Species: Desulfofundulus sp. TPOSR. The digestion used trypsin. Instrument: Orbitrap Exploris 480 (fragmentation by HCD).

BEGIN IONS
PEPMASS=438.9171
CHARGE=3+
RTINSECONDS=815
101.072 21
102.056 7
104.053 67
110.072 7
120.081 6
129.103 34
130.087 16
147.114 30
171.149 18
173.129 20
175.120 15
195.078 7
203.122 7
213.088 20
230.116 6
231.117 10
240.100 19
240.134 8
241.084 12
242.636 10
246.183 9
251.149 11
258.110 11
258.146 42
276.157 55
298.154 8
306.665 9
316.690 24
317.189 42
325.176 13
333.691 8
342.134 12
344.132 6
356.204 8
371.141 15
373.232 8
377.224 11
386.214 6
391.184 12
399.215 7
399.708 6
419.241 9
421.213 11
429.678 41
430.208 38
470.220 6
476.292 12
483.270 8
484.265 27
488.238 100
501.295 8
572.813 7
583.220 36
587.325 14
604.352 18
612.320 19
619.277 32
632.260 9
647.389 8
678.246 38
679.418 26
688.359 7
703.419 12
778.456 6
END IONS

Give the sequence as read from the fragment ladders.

The precursor, m/z 438.9171 with charge state 3+, has neutral mass 1313.729 Da.

Stepping through the y ions from the C-terminus, beginning from water plus a proton (19.018):
y1 147.114: +128.096 = K
y2 246.183: +99.069 = V
y3 377.224: +131.041 = M
y4 476.292: +99.068 = V
y5 604.352: +128.060 = Q
y6 703.419: +99.067 = V
Spacing between the final y ion and MH+: 611.32 = an unread stretch

b-ion ladder, read starting at the N-terminus, from a single proton (1.007):
b 356.204: +355.197 = an unread stretch
b 484.265: +128.061 = Q
b 612.320: +128.055 = Q

The steps fix {355.197}QQVQVMVK, where a mass stands for residues that they leave open.

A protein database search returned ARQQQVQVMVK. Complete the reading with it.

- ARQ: calculated 355.197, observed 355.197
The peptide's calculated mass is 1313.724 Da.

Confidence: 0.99
Ion assignments:
immonium Q	101.07
immonium M	104.05
y1-H2O	129.10
y1-NH3	130.09
y1	147.11
b4 2+	242.64
y2	246.18
b5-NH3 2+	298.15
b5 2+	306.67
b3	356.20
y3	377.22
y4	476.29
b4	484.27
y5-NH3	587.33
y5	604.35
b5	612.32
y6	703.42